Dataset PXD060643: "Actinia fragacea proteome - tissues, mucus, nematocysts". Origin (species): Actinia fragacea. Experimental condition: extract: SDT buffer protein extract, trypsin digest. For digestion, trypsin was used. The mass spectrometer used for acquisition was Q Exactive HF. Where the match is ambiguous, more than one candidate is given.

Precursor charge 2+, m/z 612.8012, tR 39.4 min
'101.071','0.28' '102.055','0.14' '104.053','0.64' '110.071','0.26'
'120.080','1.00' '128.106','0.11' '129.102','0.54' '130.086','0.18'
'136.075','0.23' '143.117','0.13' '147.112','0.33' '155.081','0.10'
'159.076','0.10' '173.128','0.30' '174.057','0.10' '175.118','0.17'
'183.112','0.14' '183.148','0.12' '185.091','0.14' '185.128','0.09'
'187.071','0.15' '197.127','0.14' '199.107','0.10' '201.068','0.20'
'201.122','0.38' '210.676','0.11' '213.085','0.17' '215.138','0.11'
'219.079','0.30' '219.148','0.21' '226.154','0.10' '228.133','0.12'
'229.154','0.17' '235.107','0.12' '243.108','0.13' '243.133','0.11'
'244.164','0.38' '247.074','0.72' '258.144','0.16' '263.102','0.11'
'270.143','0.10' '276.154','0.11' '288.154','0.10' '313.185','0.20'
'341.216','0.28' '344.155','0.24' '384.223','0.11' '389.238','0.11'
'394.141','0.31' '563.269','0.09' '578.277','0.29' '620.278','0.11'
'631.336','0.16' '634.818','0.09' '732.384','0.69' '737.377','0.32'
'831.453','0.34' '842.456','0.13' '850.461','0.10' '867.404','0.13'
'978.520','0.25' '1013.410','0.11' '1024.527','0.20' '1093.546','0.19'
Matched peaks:
101.071,imm(Q)
102.055,imm(E)
104.053,imm(M)
120.080,imm(F)
129.102,y(1)-H2O
130.086,y(1)-NH3
147.112,y(1)
219.079,a(2)
247.074,b(2)
258.144,y(2)-H2O
276.154,y(2)
344.155,int TNQ
389.238,y(3)
394.141,b(3)
631.336,y(5)
732.384,y(6)
831.453,y(7)
978.520,y(8)
1093.546,y(9)
Ranking:
  MDFVTNQIEK (0.99)
Chemical formula: C53H85N13O18S | Monoisotopic mass: 1223.5856 Da | Precursor error: +1.8 ppm | Bond coverage: 8 of 9 | Residues whose order the peaks leave open: N6-Q7